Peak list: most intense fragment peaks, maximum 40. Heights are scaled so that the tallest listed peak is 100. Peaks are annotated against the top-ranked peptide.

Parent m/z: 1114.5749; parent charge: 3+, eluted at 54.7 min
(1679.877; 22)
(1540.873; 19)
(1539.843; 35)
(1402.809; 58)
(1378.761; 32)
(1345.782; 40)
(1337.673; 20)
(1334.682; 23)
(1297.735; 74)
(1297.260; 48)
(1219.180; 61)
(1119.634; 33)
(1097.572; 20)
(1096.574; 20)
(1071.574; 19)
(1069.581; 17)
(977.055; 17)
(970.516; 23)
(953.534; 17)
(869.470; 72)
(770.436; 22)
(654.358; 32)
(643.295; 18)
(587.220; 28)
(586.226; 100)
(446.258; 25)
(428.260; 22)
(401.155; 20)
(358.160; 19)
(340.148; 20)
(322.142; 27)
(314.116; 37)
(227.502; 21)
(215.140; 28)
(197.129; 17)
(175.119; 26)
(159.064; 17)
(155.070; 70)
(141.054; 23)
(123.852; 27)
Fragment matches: 586.226 -> b6, 1219.180 -> y24++, 1402.809 -> y14, 1345.782 -> y13, 314.116 -> b3, 1539.843 -> y15, 1119.634 -> y22++, 654.358 -> y6, 1378.761 -> y27++, 175.119 -> y1, 428.260 -> y4, 770.436 -> y15++, 401.155 -> b4, 197.129 -> PV internal, 953.534 -> y9, 977.055 -> y19++
Peptide: C(+39.99)VASNAYGVAQSVVNLSVHGPPVVSVLPEGPVR (prob. 40%)
Precursor neutral mass: 3340.703 Da

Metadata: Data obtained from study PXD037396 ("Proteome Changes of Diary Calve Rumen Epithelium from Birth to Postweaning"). Origin (species): Bos taurus. Sample details: strain: Holstein; material: rumen epithelium. The proteins underwent trypsin digestion. Acquisition: HCD on Q Exactive HF.